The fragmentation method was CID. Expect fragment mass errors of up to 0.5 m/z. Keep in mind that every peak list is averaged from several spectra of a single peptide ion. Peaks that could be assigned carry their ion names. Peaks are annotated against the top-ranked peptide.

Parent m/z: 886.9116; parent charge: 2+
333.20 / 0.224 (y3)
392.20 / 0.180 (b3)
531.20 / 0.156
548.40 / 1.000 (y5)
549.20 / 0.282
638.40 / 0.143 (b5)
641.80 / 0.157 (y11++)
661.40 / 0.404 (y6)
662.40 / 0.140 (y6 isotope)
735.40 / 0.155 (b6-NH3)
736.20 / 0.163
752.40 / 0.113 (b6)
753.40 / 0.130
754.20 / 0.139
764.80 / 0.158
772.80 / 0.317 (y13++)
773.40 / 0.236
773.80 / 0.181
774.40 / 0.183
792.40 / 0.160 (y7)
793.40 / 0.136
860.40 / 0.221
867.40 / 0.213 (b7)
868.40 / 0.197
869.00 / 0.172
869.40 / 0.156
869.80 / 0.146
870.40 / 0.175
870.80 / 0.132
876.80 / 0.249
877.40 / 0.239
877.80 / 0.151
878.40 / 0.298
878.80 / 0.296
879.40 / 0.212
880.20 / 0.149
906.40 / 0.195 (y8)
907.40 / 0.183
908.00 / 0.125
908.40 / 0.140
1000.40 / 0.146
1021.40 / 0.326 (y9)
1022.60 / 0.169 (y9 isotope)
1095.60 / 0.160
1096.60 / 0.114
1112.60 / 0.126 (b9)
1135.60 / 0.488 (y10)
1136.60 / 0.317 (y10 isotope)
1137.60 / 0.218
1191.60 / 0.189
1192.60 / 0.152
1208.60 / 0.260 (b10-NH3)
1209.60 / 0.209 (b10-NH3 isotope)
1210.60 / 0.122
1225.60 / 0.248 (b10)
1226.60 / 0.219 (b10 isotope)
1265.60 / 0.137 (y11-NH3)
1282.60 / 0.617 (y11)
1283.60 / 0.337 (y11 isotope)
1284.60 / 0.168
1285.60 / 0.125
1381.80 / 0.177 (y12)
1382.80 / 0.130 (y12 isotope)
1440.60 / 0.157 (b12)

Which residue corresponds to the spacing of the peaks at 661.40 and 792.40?
Delta = 131.00; match: methionine (M) (residue mass 131.04).

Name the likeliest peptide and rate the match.
1) VEYVFNDNMISQGEK	confident, 99%

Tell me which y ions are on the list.
y3, y5, y6, y7, y8, y9, y10, y11, y12 and y13.

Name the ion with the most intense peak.
The ion at m/z 548.40 is y5, corresponding to the last 5 residues (SQGEK), charge 1+.

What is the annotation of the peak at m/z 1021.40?
The peak at m/z 1021.40 is assigned to y9, which represents the last 9 residues (DNMISQGEK), charge 1+.